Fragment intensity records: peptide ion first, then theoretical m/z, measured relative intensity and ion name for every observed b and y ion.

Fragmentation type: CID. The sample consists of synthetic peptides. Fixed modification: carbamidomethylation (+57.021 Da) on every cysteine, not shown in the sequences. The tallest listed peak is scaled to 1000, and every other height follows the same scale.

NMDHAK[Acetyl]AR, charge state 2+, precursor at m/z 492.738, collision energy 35
[
'175.119','100' (y1);
'244.153','20' (y4^2);
'246.091','350' (b2);
'285.110','30' (b5^2);
'312.682','510' (y5^2);
'361.118','210' (b3);
'370.163','540' (b6^2);
'416.262','420' (y3);
'435.716','470' (y7^2);
'487.299','620' (y4);
'498.177','20' (b4);
'569.214','190' (b5);
'624.358','640' (y5);
'739.385','1000' (y6);
'810.356','110' (b7);
'870.425','30' (y7)
]

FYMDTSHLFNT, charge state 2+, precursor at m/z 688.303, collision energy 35
[
'234.108','140' (y2);
'311.139','260' (b2);
'381.177','40' (y3);
'410.203','20' (y7^2);
'442.180','60' (b3);
'494.261','50' (y4);
'498.218','20' (b8^2);
'533.237','60' (y9^2);
'557.206','180' (b4);
'571.752','210' (b9^2);
'614.769','370' (y10^2);
'628.774','1000' (b10^2);
'631.320','80' (y5);
'658.254','180' (b5);
'718.352','100' (y6);
'745.286','30' (b6);
'819.400','110' (y7);
'882.345','100' (b7);
'934.427','210' (y8);
'995.429','210' (b8);
'1065.467','530' (y9);
'1142.498','930' (b9);
'1228.530','20' (y10);
'1256.541','70' (b10)
]

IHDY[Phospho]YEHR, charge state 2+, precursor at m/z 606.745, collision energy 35
[
'175.119','20' (y1);
'251.150','280' (b2);
'312.178','180' (y2);
'366.177','80' (b3);
'441.220','30' (y3);
'481.674','30' (y6^2);
'550.203','1000' (y7^2);
'772.270','20' (b5);
'847.313','190' (y5);
'901.313','190' (b6);
'962.340','900' (y6);
'1038.372','80' (b7)
]

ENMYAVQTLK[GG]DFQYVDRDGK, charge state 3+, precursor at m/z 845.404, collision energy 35
[
'244.093','30' (b2);
'319.161','10' (y3);
'375.133','70' (b3);
'426.714','20' (y7^2);
'475.262','230' (y4);
'490.743','20' (y8^2);
'538.197','30' (b4);
'564.278','200' (y9^2);
'590.289','60' (y5);
'609.234','40' (b5);
'621.791','130' (y10^2);
'689.358','70' (y6);
'704.332','10' (b11^2);
'708.302','60' (b6);
'742.860','320' (y11^2);
'777.867','20' (b12^2);
'799.402','240' (y12^2);
'836.361','60' (b7);
'849.926','60' (y13^2);
'852.421','50' (y7);
'913.955','810' (y14^2);
'937.408','20' (b8);
'963.489','990' (y15^2);
'972.962','20' (b15^2);
'980.480','30' (y8);
'999.008','1000' (y16^2);
'1030.475','70' (b16^2);
'1050.492','20' (b9);
'1080.540','730' (y17^2);
'1127.548','70' (y9);
'1146.060','740' (y18^2);
'1166.039','150' (b18^2);
'1194.550','40' (b19^2);
'1203.081','30' (y19^2);
'1242.575','30' (y10);
'1407.657','10' (b11)
]

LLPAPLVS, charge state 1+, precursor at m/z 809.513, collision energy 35
[
'395.265','10' (b4);
'415.255','270' (y4);
'583.345','1000' (y6);
'605.402','60' (b6);
'704.471','410' (b7)
]

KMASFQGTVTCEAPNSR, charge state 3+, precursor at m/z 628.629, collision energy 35
[
'237.127','60' (y4^2);
'262.151','40' (y2);
'272.646','30' (y5^2);
'331.180','20' (b3);
'376.194','40' (y3);
'417.182','210' (y7^2);
'418.212','60' (b4);
'426.208','30' (b8^2);
'467.706','450' (y8^2);
'473.247','1000' (y4);
'475.742','80' (b9^2);
'517.240','170' (y9^2);
'526.266','170' (b10^2);
'544.284','490' (y5);
'565.280','80' (b5);
'567.764','20' (y10^2);
'596.275','80' (y11^2);
'606.281','140' (b11^2);
'660.304','30' (y12^2);
'670.802','370' (b12^2);
'673.326','350' (y6);
'693.339','90' (b6);
'706.321','630' (b13^2);
'733.838','20' (y13^2);
'750.360','20' (b7);
'777.354','40' (y14^2);
'811.869','30' (b15^2);
'812.873','30' (y15^2);
'833.357','290' (y7);
'851.408','70' (b8);
'855.385','40' (b16^2);
'878.393','20' (y16^2);
'934.405','300' (y8);
'950.476','230' (b9);
'1033.473','40' (y9);
'1051.524','70' (b10);
'1211.555','10' (b11);
'1411.634','20' (b13)
]

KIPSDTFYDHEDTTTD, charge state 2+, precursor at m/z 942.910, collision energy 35
[
'426.271','10' (b4);
'437.188','20' (y4);
'534.256','10' (b9^2);
'541.298','80' (b5);
'552.215','10' (y5);
'642.346','30' (b6);
'667.307','30' (b11^2);
'681.257','40' (y6);
'724.820','100' (b12^2);
'773.794','10' (y13^2);
'775.344','90' (b13^2);
'789.414','60' (b7);
'818.316','170' (y7);
'822.321','1000' (y14^2);
'825.868','230' (b14^2);
'876.392','390' (b15^2);
'878.863','210' (y15^2);
'933.343','180' (y8);
'952.477','40' (b8);
'1067.504','150' (b9);
'1096.406','90' (y9);
'1204.563','80' (b10);
'1243.475','50' (y10);
'1333.606','60' (b11);
'1344.523','160' (y11);
'1448.633','90' (b12);
'1459.550','30' (y12);
'1546.582','20' (y13);
'1549.681','20' (b13);
'1643.634','350' (y14);
'1756.718','10' (y15)
]

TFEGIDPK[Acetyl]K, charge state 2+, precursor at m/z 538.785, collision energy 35
[
'249.123','350' (b2);
'317.218','20' (y2);
'378.166','150' (b3);
'414.271','410' (y3);
'414.727','70' (y7^2);
'435.187','60' (b4);
'488.261','50' (y8^2);
'529.298','510' (y4);
'548.271','60' (b5);
'642.382','90' (y5);
'663.298','170' (b6);
'699.404','580' (y6);
'828.446','1000' (y7);
'930.457','110' (b8)
]

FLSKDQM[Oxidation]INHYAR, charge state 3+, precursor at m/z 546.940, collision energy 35
[
'175.119','50' (y1);
'246.156','20' (y2);
'261.160','80' (b2);
'273.643','30' (y4^2);
'330.664','40' (y5^2);
'348.192','30' (b3);
'360.190','20' (b6^2);
'387.206','40' (y6^2);
'409.219','80' (y3);
'433.707','60' (b7^2);
'460.724','240' (y7^2);
'476.287','70' (b4);
'490.250','70' (b8^2);
'524.753','240' (y8^2);
'582.267','120' (y9^2);
'591.314','60' (b5);
'615.800','20' (b10^2);
'646.314','110' (y10^2);
'660.321','120' (y5);
'689.830','1000' (y11^2);
'697.332','20' (b11^2);
'719.372','40' (b6);
'732.851','30' (b12^2);
'746.372','120' (y12^2);
'773.405','30' (y6);
'866.408','80' (b7)
]

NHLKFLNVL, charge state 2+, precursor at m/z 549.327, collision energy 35
[
'231.170','50' (y2);
'252.109','270' (b2);
'345.213','30' (y3);
'365.193','170' (b3);
'434.245','60' (b7^2);
'458.297','60' (y4);
'483.780','1000' (b8^2);
'492.305','190' (y8^2);
'493.288','40' (b4);
'605.366','20' (y5);
'640.357','20' (b5);
'733.461','180' (y6);
'753.441','160' (b6);
'846.545','360' (y7);
'867.484','110' (b7);
'966.552','20' (b8)
]

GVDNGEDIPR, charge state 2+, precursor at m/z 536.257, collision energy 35
[
'157.097','20' (b2);
'175.119','60' (y1);
'272.124','1000' (b3);
'385.256','160' (y3);
'386.167','80' (b4);
'443.188','30' (b5);
'458.212','260' (y8^2);
'500.283','270' (y4);
'507.746','20' (y9^2);
'572.231','30' (b6);
'629.325','100' (y5);
'686.347','200' (y6);
'687.258','140' (b7);
'800.342','600' (b8);
'897.395','30' (b9);
'915.417','320' (y8)
]

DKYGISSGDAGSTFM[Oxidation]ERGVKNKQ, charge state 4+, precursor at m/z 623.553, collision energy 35
[
'232.611','10' (b4^2);
'244.129','50' (b2);
'275.171','10' (y2);
'389.214','30' (y3);
'407.193','60' (b3);
'415.254','40' (y7^2);
'418.220','40' (y10^3);
'451.903','30' (y11^3);
'462.209','50' (b9^2);
'464.214','30' (b4);
'479.775','40' (y8^2);
'480.914','90' (y12^3);
'497.727','60' (b10^2);
'499.921','150' (y13^3);
'517.309','60' (y4);
'523.600','200' (y14^3);
'526.238','30' (b11^2);
'553.293','30' (y9^2);
'561.942','70' (y15^3);
'569.754','60' (b12^2);
'577.298','160' (b5);
'580.949','100' (y16^3);
'609.960','270' (y17^3);
'616.378','20' (y5);
'626.827','20' (y10^2);
'638.971','150' (y18^3);
'658.967','10' (b19^3);
'664.330','70' (b6);
'673.399','20' (y6);
'676.665','30' (y19^3);
'677.351','230' (y11^2);
'693.812','20' (b14^2);
'695.672','140' (y20^3);
'701.665','20' (b20^3);
'720.867','310' (y12^2);
'739.680','40' (b21^3);
'749.378','1000' (y13^2);
'767.330','40' (b15^2);
'782.378','60' (b22^3);
'784.896','250' (y14^2);
'792.725','20' (y22^3);
'808.384','40' (b8);
'829.500','20' (y7);
'831.851','20' (b16^2);
'842.410','100' (y15^2);
'870.920','120' (y16^2);
'914.436','70' (y17^2);
'923.411','110' (b9);
'938.413','10' (b18^2);
'958.543','90' (y8);
'994.448','40' (b10);
'1051.469','30' (b11)
]